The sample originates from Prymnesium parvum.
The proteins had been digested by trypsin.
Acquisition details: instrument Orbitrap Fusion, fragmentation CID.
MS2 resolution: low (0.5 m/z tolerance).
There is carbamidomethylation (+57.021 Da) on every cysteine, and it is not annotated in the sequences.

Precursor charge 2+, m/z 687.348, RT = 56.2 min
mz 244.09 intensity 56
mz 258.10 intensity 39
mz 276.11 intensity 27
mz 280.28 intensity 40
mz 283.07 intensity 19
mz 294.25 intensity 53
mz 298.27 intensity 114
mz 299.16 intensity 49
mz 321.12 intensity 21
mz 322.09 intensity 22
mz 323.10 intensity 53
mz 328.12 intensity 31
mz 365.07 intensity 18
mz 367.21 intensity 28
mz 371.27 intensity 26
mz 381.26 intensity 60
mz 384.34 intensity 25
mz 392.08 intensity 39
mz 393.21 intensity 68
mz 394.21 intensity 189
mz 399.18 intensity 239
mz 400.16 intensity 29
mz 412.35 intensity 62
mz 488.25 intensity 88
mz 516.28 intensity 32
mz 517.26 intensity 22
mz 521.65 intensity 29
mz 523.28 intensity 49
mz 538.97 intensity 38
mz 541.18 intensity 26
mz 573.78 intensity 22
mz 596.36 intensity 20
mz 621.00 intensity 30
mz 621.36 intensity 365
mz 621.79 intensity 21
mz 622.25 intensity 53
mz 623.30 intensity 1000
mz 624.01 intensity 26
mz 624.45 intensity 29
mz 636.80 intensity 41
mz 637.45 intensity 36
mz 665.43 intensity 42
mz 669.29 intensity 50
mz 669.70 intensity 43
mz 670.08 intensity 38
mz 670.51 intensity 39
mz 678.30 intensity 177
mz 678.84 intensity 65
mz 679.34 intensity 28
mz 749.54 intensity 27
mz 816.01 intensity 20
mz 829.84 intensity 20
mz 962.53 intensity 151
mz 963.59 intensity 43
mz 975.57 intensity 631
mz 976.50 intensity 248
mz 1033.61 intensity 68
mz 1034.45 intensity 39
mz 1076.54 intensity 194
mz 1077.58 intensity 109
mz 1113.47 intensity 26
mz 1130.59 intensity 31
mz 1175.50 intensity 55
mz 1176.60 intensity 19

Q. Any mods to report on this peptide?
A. No modification to report.

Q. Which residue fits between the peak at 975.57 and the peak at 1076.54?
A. Taking the difference yields 100.97, in agreement with threonine (T), residue mass 101.05.

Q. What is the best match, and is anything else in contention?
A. TPVTPEMTAAVEK (0.99)

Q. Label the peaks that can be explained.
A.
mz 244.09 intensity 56 [?]
mz 258.10 intensity 39 [y2-H2O]
mz 276.11 intensity 27 [y2]
mz 280.28 intensity 40 [b3-H2O]
mz 283.07 intensity 19 [?]
mz 294.25 intensity 53 [?]
mz 298.27 intensity 114 [b3]
mz 299.16 intensity 49 [?]
mz 321.12 intensity 21 [?]
mz 322.09 intensity 22 [?]
mz 323.10 intensity 53 [?]
mz 328.12 intensity 31 [?]
mz 365.07 intensity 18 [?]
mz 367.21 intensity 28 [?]
mz 371.27 intensity 26 [a4]
mz 381.26 intensity 60 [b4-H2O]
mz 384.34 intensity 25 [?]
mz 392.08 intensity 39 [?]
mz 393.21 intensity 68 [?]
mz 394.21 intensity 189 [?]
mz 399.18 intensity 239 [b4]
mz 400.16 intensity 29 [b4 iso1]
mz 412.35 intensity 62 [?]
mz 488.25 intensity 88 [y9(2+)]
mz 516.28 intensity 32 [?]
mz 517.26 intensity 22 [?]
mz 521.65 intensity 29 [?]
mz 523.28 intensity 49 [?]
mz 538.97 intensity 38 [?]
mz 541.18 intensity 26 [?]
mz 573.78 intensity 22 [?]
mz 596.36 intensity 20 [?]
mz 621.00 intensity 30 [?]
mz 621.36 intensity 365 [?]
mz 621.79 intensity 21 [?]
mz 622.25 intensity 53 [?]
mz 623.30 intensity 1000 [?]
mz 624.01 intensity 26 [?]
mz 624.45 intensity 29 [?]
mz 636.80 intensity 41 [?]
mz 637.45 intensity 36 [?]
mz 665.43 intensity 42 [?]
mz 669.29 intensity 50 [?]
mz 669.70 intensity 43 [?]
mz 670.08 intensity 38 [?]
mz 670.51 intensity 39 [?]
mz 678.30 intensity 177 [precursor-H2O(2+)]
mz 678.84 intensity 65 [?]
mz 679.34 intensity 28 [?]
mz 749.54 intensity 27 [y7]
mz 816.01 intensity 20 [?]
mz 829.84 intensity 20 [?]
mz 962.53 intensity 151 [?]
mz 963.59 intensity 43 [?]
mz 975.57 intensity 631 [y9]
mz 976.50 intensity 248 [y9 iso1]
mz 1033.61 intensity 68 [?]
mz 1034.45 intensity 39 [?]
mz 1076.54 intensity 194 [y10]
mz 1077.58 intensity 109 [y10 iso1]
mz 1113.47 intensity 26 [?]
mz 1130.59 intensity 31 [?]
mz 1175.50 intensity 55 [y11]
mz 1176.60 intensity 19 [y11 iso1]

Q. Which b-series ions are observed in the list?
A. b3 and b4.

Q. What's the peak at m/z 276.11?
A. Ion: y2. m/z: 276.11. Corresponds to the last 2 residues (EK), charge 1+.